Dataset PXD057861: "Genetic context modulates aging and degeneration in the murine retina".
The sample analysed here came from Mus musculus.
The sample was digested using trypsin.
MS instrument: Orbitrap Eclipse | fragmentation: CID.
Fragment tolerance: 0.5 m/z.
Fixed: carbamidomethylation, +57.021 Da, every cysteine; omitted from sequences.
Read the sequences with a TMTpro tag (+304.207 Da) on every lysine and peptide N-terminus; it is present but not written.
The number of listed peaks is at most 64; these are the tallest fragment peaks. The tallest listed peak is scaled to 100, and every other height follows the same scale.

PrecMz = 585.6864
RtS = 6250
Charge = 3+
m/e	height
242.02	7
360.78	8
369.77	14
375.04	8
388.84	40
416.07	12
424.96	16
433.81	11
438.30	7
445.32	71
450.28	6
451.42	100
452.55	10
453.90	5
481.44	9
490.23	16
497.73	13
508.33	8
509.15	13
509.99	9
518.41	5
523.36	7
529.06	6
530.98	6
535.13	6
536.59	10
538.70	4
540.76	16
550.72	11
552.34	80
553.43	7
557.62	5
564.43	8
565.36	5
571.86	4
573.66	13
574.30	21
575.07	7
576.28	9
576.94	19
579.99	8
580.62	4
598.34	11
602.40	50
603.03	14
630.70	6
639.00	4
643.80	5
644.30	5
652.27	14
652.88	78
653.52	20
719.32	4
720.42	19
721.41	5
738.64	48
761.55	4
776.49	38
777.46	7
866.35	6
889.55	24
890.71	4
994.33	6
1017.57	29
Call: FQPVLQWTK
Match probability: 0.99
Mods: only the fixed ones; Calculated monoisotopic mass: 1754.0376 Da; Bond coverage: 6 of 8; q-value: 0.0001; Protein: MHC class II regulatory factor RFX1 (Rfx1, P48377); Protein's organism: Mus musculus
Ions assigned:
- 451.42: y1
- 552.34: y2
- 738.64: y3
- 369.77: y3 2+
- 433.81: y4 2+
- 490.23: y5 2+
- 652.27: y8 2+
- 776.49: b4
- 388.84: b4 2+
- 889.55: b5
- 445.32: b5 2+
- 1017.57: b6
- 602.40: b7 2+
- 720.42: y3-H2O
- 424.96: y4-H2O 2+
- 481.44: y5-H2O 2+
- 452.55: y1 M+1
- 553.43: y2 M+1
- 777.46: b4 M+1
- 890.71: b5 M+1